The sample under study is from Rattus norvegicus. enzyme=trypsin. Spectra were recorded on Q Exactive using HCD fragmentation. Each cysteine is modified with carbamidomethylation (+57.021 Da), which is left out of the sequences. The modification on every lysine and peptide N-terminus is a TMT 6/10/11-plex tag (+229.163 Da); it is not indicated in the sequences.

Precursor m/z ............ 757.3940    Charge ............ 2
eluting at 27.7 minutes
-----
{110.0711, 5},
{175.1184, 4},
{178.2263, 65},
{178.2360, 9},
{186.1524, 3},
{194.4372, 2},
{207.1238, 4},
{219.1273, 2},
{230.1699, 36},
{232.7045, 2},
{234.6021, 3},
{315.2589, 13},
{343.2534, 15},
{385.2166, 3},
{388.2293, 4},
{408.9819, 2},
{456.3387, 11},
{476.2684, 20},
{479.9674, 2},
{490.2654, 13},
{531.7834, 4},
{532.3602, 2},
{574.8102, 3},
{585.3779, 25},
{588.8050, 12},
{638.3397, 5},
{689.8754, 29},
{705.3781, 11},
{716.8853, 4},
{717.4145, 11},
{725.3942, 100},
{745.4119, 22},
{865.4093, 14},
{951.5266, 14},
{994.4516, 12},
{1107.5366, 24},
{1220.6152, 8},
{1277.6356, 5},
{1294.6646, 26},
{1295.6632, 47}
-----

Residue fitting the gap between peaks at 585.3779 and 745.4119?
They sit 160.0340 apart, and that matches cysteine (C) with carbamidomethylation (residue mass 160.0306).

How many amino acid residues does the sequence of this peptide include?
It contains 10 residues.

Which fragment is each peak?
* 110.0711 = imm(H)
* 175.1184 = y1
* 230.1699 = cleaved tag
* 315.2589 = a1
* 343.2534 = b1
* 388.2293 = y3
* 456.3387 = b2
* 490.2654 = b6²⁺
* 585.3779 = b3
* 705.3781 = y6-CH4SO
* 717.4145 = a4
* 725.3942 = p-CH4SO²⁺
* 745.4119 = b4
* 865.4093 = y7-CH4SO
* 994.4516 = y8-CH4SO
* 1107.5366 = y9-CH4SO

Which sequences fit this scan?
1. LLECPHM[Oxidation]NVR [very strong, 99%]

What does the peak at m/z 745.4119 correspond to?
The identity of the m/z 745.4119 peak is b4: the first 4 residues (LLEC), charge 1+.

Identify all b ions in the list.
b1, b2, b3, b4 and b6.